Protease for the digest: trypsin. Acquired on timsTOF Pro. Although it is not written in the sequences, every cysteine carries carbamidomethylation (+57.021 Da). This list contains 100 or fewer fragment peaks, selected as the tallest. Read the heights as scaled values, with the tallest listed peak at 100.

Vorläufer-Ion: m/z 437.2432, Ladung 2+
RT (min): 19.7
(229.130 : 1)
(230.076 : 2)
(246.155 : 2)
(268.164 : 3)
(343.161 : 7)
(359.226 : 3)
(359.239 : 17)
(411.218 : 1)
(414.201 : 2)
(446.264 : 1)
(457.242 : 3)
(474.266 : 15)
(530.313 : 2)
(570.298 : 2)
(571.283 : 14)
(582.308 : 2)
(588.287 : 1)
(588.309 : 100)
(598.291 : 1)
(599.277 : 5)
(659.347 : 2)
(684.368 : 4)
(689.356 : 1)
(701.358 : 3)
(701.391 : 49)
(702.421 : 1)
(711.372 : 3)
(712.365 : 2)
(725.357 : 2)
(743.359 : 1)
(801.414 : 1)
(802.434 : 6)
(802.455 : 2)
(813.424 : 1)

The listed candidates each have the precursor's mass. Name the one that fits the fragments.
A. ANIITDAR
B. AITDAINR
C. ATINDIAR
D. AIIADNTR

ATINDIAR (C).

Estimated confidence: secure
Peak labels: [(588.309, "y5"), (701.391, "y6"), (359.239, "y3"), (474.266, "y4"), (571.283, "y5-NH3"), (343.161, "IND internal"), (802.434, "y7"), (684.368, "y6-NH3"), (268.164, "b3-H2O"), (457.242, "y4-NH3"), (230.076, "ND internal"), (246.155, "y2"), (570.298, "y5-H2O"), (229.130, "y2-NH3")]